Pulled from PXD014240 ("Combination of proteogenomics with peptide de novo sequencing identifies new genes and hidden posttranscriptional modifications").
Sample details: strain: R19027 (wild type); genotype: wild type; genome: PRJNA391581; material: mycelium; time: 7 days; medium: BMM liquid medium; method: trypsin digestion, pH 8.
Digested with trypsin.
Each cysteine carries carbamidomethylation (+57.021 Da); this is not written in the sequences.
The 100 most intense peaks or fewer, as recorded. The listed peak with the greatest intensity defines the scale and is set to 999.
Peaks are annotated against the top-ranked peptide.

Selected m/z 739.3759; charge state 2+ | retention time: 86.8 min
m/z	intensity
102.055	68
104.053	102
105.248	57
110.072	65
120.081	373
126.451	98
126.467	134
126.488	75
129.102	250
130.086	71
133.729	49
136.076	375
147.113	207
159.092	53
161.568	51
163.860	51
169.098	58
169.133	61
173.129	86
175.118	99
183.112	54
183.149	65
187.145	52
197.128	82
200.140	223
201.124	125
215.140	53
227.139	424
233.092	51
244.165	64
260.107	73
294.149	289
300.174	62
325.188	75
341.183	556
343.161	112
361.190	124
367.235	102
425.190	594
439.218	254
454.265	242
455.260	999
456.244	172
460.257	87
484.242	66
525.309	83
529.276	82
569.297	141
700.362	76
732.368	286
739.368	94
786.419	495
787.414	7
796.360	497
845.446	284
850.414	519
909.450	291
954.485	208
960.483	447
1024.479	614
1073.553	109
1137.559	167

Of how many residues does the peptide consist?
13 residues long.

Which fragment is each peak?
[(104.053, "immonium M"), (129.102, "y1-H2O"), (130.086, "y1-NH3"), (147.113, "y1"), (227.139, "b2"), (294.149, "y2"), (341.183, "b3"), (343.161, "int. NLD"), (361.190, "y3-CH4SO"), (425.190, "y3"), (454.265, "b4"), (456.244, "int. LNLD"), (460.257, "y4-CH4SO"), (569.297, "b5"), (732.368, "y7-CH4SO"), (739.368, "precursor 2+"), (796.360, "y7"), (909.450, "y8"), (954.485, "b9"), (960.483, "y9-CH4SO"), (1024.479, "y9"), (1137.559, "y10")]

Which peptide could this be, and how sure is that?
(+42.01)-ALNLDLSNAVMM(+15.99)K (confidence 0.95)

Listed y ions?
y1, y2, y3, y7, y8, y9 and y10.

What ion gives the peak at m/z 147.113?
mz=147.113; ion=y1; description=the last residue (K), charge 1+

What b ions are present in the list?
b2, b3, b4, b5 and b9.